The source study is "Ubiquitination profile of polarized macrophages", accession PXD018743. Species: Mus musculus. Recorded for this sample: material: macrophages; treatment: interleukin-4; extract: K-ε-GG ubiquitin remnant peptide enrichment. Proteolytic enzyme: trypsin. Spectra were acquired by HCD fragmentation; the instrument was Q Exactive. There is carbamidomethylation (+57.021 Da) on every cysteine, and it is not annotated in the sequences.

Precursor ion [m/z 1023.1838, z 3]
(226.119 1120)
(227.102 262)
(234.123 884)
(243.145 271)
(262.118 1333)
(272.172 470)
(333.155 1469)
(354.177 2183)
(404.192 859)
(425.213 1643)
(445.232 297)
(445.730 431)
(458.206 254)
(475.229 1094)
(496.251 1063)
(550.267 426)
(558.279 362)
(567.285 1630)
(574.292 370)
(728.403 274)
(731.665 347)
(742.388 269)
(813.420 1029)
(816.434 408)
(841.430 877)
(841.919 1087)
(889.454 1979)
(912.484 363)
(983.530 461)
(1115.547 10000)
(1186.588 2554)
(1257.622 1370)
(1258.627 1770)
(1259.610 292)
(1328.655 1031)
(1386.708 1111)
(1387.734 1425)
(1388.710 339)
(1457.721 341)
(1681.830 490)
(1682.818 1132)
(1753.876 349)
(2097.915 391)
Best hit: NFAAAVK[+114.0429]TQQAAAPQQAAAPEPTSAFNPR 0.99
PTMs: a diglycine remnant of ubiquitin on K7; Molecular formula: C133H207N41O43; Monoisotopic mass: 3066.5271 Da; Error: +0.8 ppm; Bond coverage: 14 of 28; Source protein: E3 ubiquitin-protein ligase RNF213 (Rnf213, E9Q555); Position in protein: 317-345; Protein's organism: Mus musculus; Neutral mass: 3066.530 Da
Ions assigned:
  1115.55 y10
  1186.59 y11
  354.18 int(PQQ)
  889.45 y8
  1258.63 y12 iso1
  425.21 int(APQQ)
  567.29 int(PQQAAA)
  333.16 b3
  1257.62 y12
  262.12 b2
  226.12 int(PQ)
  1386.71 b13
  475.23 b5
  496.25 int(PQQAA)
  1328.66 y13
  234.12 a2
  841.43 y16²⁺
  404.19 b4
  1681.83 y16
  272.17 y2
  816.43 b7
  574.29 b6
  558.28 y10²⁺
  445.23 y8²⁺
  1259.61 b25-NH3²⁺
  742.39 b14²⁺
  227.10 int(PE)
  458.21 b5-NH3